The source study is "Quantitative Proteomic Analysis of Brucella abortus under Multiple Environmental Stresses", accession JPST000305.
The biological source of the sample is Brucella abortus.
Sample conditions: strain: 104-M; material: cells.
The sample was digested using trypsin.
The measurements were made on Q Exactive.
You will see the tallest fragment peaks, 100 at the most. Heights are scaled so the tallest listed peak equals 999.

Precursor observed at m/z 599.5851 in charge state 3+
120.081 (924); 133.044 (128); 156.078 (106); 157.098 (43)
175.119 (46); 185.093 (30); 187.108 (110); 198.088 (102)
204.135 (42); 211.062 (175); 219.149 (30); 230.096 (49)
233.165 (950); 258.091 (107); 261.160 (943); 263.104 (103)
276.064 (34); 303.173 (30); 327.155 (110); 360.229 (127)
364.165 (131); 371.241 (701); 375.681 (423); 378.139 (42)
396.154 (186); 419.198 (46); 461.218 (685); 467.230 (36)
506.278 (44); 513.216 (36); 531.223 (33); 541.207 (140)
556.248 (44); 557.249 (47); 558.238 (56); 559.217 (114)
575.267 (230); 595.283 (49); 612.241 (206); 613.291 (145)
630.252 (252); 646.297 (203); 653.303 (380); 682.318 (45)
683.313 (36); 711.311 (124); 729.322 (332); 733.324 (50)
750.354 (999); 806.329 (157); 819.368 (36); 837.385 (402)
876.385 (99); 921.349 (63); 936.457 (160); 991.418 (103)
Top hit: EEHYAVFDC(+57.02)ANPC(+57.02)GK (prob. 99%)
Mods: carbamidomethylation on C9 and carbamidomethylation on C13 | Formula: C76H109N21O26S2 | Share of listed intensity explained: 40% | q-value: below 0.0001 | Measured neutral mass: 1795.733 Da | Order taken from the database: E1-H3, G14-K15
Peaks accounted for:
* 120.081 = imm(F)
* 461.218 = y4+
* 729.322 = b6+
* 630.252 = b5+
* 575.267 = y5+
* 612.241 = b5-H2O+
* 646.297 = y6+
* 396.154 = b3+
* 806.329 = y7+
* 541.207 = b4-H2O+
* 364.165 = y3+
* 133.044 = imm(C(cam))
* 711.311 = b6-H2O+
* 559.217 = b4+
* 187.108 = y2-NH3+
* 991.418 = b8+
* 876.385 = b7+
* 921.349 = y8+
* 558.238 = y5-NH3+
* 204.135 = y2+
* 378.139 = b3-H2O+
* 531.223 = a4+